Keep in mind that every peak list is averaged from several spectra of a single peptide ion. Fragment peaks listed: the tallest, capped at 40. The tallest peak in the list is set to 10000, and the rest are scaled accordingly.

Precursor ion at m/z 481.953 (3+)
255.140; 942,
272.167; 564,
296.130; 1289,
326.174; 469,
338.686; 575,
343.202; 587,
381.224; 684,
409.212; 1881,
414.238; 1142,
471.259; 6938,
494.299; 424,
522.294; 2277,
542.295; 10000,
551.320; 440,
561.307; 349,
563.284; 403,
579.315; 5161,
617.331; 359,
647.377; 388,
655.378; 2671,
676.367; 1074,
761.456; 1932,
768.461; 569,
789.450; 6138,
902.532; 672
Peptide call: SAHLLGPLIAGAAPR (confidence 99%)
Mods: none | Elemental formula: C65H110N20O17 | Monoisotopic mass: 1442.8358 Da | Intensity explained: 98% | Order not fixed by the main ion series: S1-H3, P14-R15
Annotated peaks: 272.167 -> y2, 343.202 -> y3, 414.238 -> y4, 471.259 -> y5, 542.295 -> y6, 655.378 -> y7, 768.461 -> y8, 296.130 -> b3, 409.212 -> b4, 522.294 -> b5, 579.315 -> b6, 676.367 -> b7, 338.686 -> b7^2+, 789.450 -> b8, 902.532 -> b9, 551.320 -> b12^2+, 255.140 -> y2-NH3, 326.174 -> y3-NH3, 561.307 -> b6-H2O, 381.224 -> a4, 494.299 -> a5, 761.456 -> a8

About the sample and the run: Sample from Zea mays. Fragmentation = CID.